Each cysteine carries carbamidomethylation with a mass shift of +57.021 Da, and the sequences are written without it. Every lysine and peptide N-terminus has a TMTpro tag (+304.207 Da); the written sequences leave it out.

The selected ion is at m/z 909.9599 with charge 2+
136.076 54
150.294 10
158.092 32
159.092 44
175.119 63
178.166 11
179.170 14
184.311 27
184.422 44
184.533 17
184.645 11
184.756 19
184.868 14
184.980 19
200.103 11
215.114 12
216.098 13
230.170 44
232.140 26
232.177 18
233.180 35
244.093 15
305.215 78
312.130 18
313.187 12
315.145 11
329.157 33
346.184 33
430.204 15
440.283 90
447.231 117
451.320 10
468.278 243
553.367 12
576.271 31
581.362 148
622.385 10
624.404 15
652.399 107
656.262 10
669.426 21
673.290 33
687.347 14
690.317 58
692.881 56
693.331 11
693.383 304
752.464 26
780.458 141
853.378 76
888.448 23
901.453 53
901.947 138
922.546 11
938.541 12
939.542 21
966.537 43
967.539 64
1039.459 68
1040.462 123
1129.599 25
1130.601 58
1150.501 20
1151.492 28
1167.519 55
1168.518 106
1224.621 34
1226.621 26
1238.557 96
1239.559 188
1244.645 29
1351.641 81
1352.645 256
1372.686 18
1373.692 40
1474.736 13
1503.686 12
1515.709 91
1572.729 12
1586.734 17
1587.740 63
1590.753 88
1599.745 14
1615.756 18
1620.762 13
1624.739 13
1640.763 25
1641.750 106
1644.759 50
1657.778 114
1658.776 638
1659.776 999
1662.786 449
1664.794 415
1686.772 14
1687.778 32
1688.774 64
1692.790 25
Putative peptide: YLAQWYNETNGR 99%
Mods: only the fixed ones
Molecular formula: C76[13C]7H120N20[15N]2O24
Calculated monoisotopic mass: 1817.9021 Da
Intensity explained: 28%
Backbone bonds with an ion: 11 of 11
Organism: Mus musculus
Order taken from the database: none
Peak assignments: 136.076 (imm Y), 158.092 (y1-NH3), 159.092 (imm W), 175.119 (y1), 215.114 (y2-NH3), 232.140 (y2), 305.215 (tag ion), 313.187 (int(LAQ)), 329.157 (y3-NH3), 346.184 (y3), 430.204 (y4-NH3), 440.283 (a1), 447.231 (y4), 468.278 (b1), 553.367 (a2), 576.271 (y5), 581.362 (b2), 624.404 (a3), 652.399 (b3), 673.290 (y6-NH3), 690.317 (y6), 752.464 (a4), 780.458 (b4), 853.378 (y7), 901.453 (precursor-NH3 2+), 938.541 (a5), 966.537 (b5), 1039.459 (y8), 1129.599 (b6), 1150.501 (y9-NH3), 1167.519 (y9), 1226.621 (b7-NH3), 1238.557 (y10), 1351.641 (y11), 1372.686 (b8)

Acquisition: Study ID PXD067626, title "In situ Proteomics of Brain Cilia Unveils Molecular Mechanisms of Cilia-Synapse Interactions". Species sampled: Mus musculus. Experimental condition: extract: streptavidin-enriched biotinylated proteins; fraction: fraction 8. Enzymatic digestion was performed using trypsin. Fragmentation was carried out by HCD.